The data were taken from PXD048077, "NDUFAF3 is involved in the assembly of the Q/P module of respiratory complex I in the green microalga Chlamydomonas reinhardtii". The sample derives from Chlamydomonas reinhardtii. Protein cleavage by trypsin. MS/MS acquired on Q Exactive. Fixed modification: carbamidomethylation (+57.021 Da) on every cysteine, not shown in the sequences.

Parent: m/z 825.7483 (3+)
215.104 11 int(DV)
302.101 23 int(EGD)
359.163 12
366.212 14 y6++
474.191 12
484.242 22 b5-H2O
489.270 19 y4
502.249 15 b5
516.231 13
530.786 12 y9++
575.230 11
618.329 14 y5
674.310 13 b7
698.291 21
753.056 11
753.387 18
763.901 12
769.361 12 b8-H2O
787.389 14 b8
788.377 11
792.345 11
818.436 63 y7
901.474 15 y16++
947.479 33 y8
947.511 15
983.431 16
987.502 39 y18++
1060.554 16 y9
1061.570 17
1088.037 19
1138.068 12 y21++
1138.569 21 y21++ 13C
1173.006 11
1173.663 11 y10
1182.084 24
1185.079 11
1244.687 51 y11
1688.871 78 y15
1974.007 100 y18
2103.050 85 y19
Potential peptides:
#1 LSTAEGDITEDVALIESLEDAKR (confidence 0.99)
Mods: none
Elemental formula: C104H175N27O42
Error: -6.3 ppm
Explained intensity: 74%
Backbone bonds with an ion: 13 of 22
Neutral mass: 2474.223 Da
Order not fixed by the main ion series: L1-S2, T3-A4, G6-D7, T9-V12, D20-R23